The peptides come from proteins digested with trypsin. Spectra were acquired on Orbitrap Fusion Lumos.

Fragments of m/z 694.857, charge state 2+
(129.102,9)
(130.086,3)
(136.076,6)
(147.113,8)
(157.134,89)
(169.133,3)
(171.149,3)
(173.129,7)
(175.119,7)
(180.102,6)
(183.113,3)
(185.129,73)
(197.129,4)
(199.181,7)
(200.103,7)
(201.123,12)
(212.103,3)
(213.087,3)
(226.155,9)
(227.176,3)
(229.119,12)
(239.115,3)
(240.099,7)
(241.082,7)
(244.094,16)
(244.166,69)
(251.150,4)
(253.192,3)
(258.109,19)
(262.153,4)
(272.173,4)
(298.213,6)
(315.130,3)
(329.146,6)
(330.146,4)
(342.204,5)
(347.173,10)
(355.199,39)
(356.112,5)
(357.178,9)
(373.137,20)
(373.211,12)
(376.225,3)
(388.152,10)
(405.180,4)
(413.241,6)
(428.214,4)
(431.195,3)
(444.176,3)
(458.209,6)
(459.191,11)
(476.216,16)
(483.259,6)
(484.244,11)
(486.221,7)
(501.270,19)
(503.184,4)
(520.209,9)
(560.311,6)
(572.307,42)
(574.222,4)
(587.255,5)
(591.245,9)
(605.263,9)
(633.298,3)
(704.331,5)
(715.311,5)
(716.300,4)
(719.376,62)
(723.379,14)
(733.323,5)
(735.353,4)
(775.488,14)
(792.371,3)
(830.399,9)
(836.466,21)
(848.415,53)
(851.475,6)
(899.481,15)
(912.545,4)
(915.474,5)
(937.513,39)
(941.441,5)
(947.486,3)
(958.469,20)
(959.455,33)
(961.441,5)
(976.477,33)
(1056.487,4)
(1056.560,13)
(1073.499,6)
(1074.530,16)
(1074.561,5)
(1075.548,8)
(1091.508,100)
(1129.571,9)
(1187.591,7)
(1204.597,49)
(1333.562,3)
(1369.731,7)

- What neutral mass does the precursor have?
  The value is 1387.699 Da, the product of (m/z − 1.00728) and 2.

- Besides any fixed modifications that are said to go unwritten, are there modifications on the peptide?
  No modification to report.

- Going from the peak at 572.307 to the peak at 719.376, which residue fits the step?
  A difference of 147.069 is observed; it matches phenylalanine (F), residue mass 147.068.

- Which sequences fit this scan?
  ALLDQEFAQEPK
Confidence in the match: firm, 99%

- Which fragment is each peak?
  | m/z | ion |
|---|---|
| 129.102 | y1-H2O |
| 130.086 | y1-NH3 |
| 147.113 | y1 |
| 157.134 | a2 |
| 185.129 | b2 |
| 199.181 | internal-LL-CO |
| 200.103 | internal-AQ |
| 201.123 | internal-LD-CO |
| 226.155 | y2-H2O |
| 227.176 | internal-LL |
| 229.119 | internal-LD |
| 240.099 | internal-QE-H2O |
| 244.094 | internal-DQ |
| 244.166 | y2 |
| 258.109 | internal-QE |
| 298.213 | b3 |
| 329.146 | internal-AQE |
| 342.204 | internal-LLD |
| 347.173 | internal-FAQ |
| 355.199 | y3-H2O |
| 357.178 | internal-LDQ |
| 373.137 | internal-DQE |
| 373.211 | y3 |
| 405.180 | internal-QEF |
| 413.241 | b4 |
| 476.216 | internal-QEFA |
| 483.259 | y4-H2O |
| 484.244 | y4-NH3 |
| 486.221 | internal-LDQE |
| 501.270 | y4 |
| 520.209 | internal-DQEF |
| 572.307 | y5 |
| 719.376 | y6 |
| 830.399 | y7-H2O |
| 848.415 | y7 |
| 958.469 | y8-H2O |
| 959.455 | y8-NH3 |
| 976.477 | y8 |
| 1073.499 | y9-H2O |
| 1091.508 | y9 |
| 1204.597 | y10 |

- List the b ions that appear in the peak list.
  b2, b3 and b4.

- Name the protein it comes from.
  Alpha-carbonic anhydrase domain-containing protein (g.42335, A0A1B6GWV9, Cuerna arida), residues 289 to 300.

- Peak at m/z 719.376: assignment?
  At m/z 719.376: y6, corresponding to the last 6 residues (FAQEPK), charge 1+.

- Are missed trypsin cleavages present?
  Missed sites: 0.